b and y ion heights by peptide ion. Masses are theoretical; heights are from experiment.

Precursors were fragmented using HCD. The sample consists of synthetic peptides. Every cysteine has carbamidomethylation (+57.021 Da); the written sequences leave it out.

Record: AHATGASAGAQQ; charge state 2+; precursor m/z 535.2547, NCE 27
147.076 999 y1
209.103 97 b2
275.135 302 y2
280.140 75 b3
334.162 65 b8²⁺
346.172 46 y3
362.672 370 b9²⁺
381.188 54 b4
398.191 288 b10²⁺
403.194 70 y4
438.210 31 b5
462.220 97 b11²⁺
474.231 45 y5
509.247 247 b6
561.263 53 y6
596.279 165 b7
667.316 238 b8
724.337 539 b9
795.374 775 b10
923.433 865 b11

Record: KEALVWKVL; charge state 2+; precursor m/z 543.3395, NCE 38
132.102 309 y1
231.170 656 y2
258.145 285 b2
329.182 224 b3
359.265 398 y3
428.258 114 b7²⁺
442.266 411 b4
477.792 151 b8²⁺
541.334 999 b5
545.345 194 y4
644.413 45 y5
727.414 768 b6
828.534 67 y7
855.509 306 b7
954.577 38 b8
957.577 47 y8

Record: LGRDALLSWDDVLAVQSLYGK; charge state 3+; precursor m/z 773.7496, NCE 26
147.113 68 y1
171.113 20 b2
204.134 272 y2
327.214 16 b3
348.190 19 y6²⁺
367.198 333 y3
397.724 42 y7²⁺
413.743 14 b8²⁺
433.243 13 y8²⁺
442.241 17 b4
480.282 110 y4
489.785 118 y9²⁺
506.782 45 b9²⁺
513.278 53 b5
539.319 8 y10²⁺
564.296 140 b10²⁺
567.314 311 y5
621.809 867 b11²⁺
626.362 190 b6
671.344 416 b12²⁺
695.372 431 y6
727.886 151 b13²⁺
739.446 455 b7
747.385 23 y13²⁺
763.404 153 b14²⁺
794.441 691 y7
812.938 33 b15²⁺
826.478 251 b8
847.443 14 y15²⁺
865.478 999 y8
876.968 23 b16²⁺
920.484 34 b17²⁺
978.562 726 y9
1012.557 55 b9
1058.557 16 b19²⁺
1077.630 67 y10
1087.068 40 b20²⁺
1127.584 53 b10
1192.657 105 y11
1242.611 194 b11
1307.684 94 y12
1341.680 158 b12
1454.764 24 b13
1525.801 16 b14
1624.869 6 b15

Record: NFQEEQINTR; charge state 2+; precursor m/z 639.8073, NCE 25
175.119 74 y1
262.119 408 b2
276.167 164 y2
316.180 8 y5²⁺
380.701 6 y6²⁺
390.177 369 b3
390.210 480 y3
503.294 317 y4
509.252 282 y8²⁺
519.220 169 b4
582.786 239 y9²⁺
631.352 351 y5
648.262 68 b5
760.395 554 y6
776.321 64 b6
889.437 999 y7
1003.448 14 b8
1017.496 857 y8
1104.496 12 b9
1164.564 11 y9

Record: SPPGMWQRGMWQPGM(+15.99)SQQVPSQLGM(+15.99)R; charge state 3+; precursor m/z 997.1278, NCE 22
175.119 8 y1
185.092 27 b2
379.176 9 y3
402.705 8 y7²⁺
470.207 4 b5
492.260 5 y4
656.286 4 b6
721.826 27 b12²⁺
774.369 109 y14²⁺
804.403 104 y7
838.398 9 y15²⁺
872.381 5 b15²⁺
903.472 18 y8
940.446 7 b8
979.927 7 b17²⁺
997.467 999 b9
1031.530 12 y9
1043.956 11 b18²⁺
1093.490 27 b19²⁺
1103.519 5 y19²⁺
1128.508 5 b10
1159.589 4 y10
1246.621 8 y11
1314.587 14 b11
1403.146 11 y24²⁺
1442.646 39 b12
1547.730 13 y14

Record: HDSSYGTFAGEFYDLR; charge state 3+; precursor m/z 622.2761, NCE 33
175.119 207 y1
253.093 155 b2
283.650 26 y4²⁺
288.203 999 y2
324.125 29 b6²⁺
340.125 46 b3
357.184 39 y5²⁺
374.648 81 b7²⁺
403.230 188 y3
427.157 123 b4
448.183 35 b8²⁺
483.701 37 b9²⁺
512.212 11 b10²⁺
566.293 357 y4
590.221 108 b5
647.242 207 b6
713.362 579 y5
748.290 508 b7
842.404 184 y6
895.358 204 b8
899.426 980 y7
966.395 54 b9
970.463 448 y8
1023.417 55 b10
1117.531 78 y9
1152.459 62 b11

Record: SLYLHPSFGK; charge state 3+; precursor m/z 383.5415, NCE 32
147.113 85 y1
201.123 118 b2
204.134 184 y2
268.147 60 y5²⁺
336.677 358 y6²⁺
351.203 207 y3
364.187 9 b3
393.219 53 y7²⁺
438.235 243 y4
474.751 81 y8²⁺
531.293 9 y9²⁺
535.287 999 y5
672.346 174 y6
785.430 55 y7
948.494 12 y8

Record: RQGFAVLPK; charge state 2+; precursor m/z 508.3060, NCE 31
147.113 101 y1
244.166 993 y2
280.651 13 b5²⁺
330.185 15 b6²⁺
342.188 2 b3
357.250 76 y3
386.727 12 b7²⁺
456.318 2 y4
489.257 8 b4
560.294 140 b5
659.362 456 b6
772.446 999 b7
859.504 4 y8

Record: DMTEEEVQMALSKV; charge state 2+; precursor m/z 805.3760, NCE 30
118.086 48 y1
246.181 558 y2
247.075 803 b2
333.213 999 y3
348.122 502 b3
446.297 715 y4
477.165 142 b4
517.334 590 y5
606.208 201 b5
648.375 533 y6
682.342 72 y12²⁺
735.250 336 b6
776.433 619 y7
834.319 228 b7
875.502 567 y8
962.377 107 b8
1004.544 605 y9
1093.418 148 b9
1133.587 756 y10
1164.455 124 b10
1262.630 377 y11
1277.539 33 b11
1363.677 259 y12

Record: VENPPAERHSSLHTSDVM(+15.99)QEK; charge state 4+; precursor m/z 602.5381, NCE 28
147.113 14 y1
229.118 163 b2
343.161 41 b3
477.216 12 y8²⁺
545.745 32 y9²⁺
602.287 999 y10²⁺
602.789 639 b11²⁺
650.318 16 y5
656.646 69 y17³⁺
688.997 319 y18³⁺
689.319 366 y12²⁺
727.011 420 y19³⁺
770.026 122 y20³⁺
953.424 21 y8
984.466 51 y17²⁺

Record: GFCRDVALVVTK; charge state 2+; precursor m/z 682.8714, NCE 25
147.113 343 y1
248.160 999 y2
347.229 535 y3
403.684 46 b7²⁺
446.297 174 y4
460.226 228 b8²⁺
509.761 511 b9²⁺
521.229 35 b4
559.295 123 b10²⁺
559.381 59 y5
580.826 29 y10²⁺
609.819 194 b11²⁺
630.419 55 y6
636.256 91 b5
654.361 29 y11²⁺
729.487 56 y7
735.324 63 b6
806.361 125 b7
844.514 28 y8
919.445 442 b8
1018.514 834 b9
1117.582 820 b10
1218.630 228 b11